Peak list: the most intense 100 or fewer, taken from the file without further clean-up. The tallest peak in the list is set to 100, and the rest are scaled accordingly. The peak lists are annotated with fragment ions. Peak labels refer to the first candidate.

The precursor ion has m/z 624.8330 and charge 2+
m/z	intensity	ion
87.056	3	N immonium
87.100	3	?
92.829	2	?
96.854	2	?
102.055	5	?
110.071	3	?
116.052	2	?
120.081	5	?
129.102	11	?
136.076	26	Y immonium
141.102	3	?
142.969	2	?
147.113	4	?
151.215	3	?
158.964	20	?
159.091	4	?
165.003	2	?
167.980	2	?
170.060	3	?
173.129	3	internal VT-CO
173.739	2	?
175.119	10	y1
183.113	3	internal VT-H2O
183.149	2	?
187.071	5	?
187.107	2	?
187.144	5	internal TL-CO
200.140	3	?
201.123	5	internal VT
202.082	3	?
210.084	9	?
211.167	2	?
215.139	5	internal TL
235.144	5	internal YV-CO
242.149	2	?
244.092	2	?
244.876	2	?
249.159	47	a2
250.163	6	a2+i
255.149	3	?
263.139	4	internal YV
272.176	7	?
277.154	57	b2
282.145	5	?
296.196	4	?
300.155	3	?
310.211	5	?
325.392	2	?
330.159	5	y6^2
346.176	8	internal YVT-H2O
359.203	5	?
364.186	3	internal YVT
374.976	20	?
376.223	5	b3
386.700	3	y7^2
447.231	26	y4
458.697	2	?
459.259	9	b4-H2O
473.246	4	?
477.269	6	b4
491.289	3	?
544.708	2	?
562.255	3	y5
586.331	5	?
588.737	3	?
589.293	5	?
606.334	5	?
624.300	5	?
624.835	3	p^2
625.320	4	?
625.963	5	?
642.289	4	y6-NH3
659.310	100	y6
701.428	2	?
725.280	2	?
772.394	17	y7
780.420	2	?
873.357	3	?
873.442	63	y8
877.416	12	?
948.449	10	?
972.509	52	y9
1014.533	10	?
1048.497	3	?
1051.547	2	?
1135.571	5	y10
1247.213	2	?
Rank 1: IYVTLPDNASR
Reliability: almost certain
Modifications: none; Formula: C55H89N15O18; Bond coverage: 8 of 10; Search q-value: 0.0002; Organism: Nitrososphaera viennensis

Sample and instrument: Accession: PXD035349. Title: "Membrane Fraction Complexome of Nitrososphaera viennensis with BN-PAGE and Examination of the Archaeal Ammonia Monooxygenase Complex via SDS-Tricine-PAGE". The sample analysed here came from Nitrososphaera viennensis EN76. Sample details: strain: EN76; material: membrane fraction; medium: freshwater medium with ammonium chloride and pyruvate; setting: continuous bioreactor culture; extract: n-dodecyl-beta-D-maltoside solubilised membrane proteins, gel bands. Protein digestion was performed with trypsin. The instrument in this experiment was Q Exactive HF. The peak lists were processed by MaxQuant, which moves fragments of known charge to their 1+ m/z.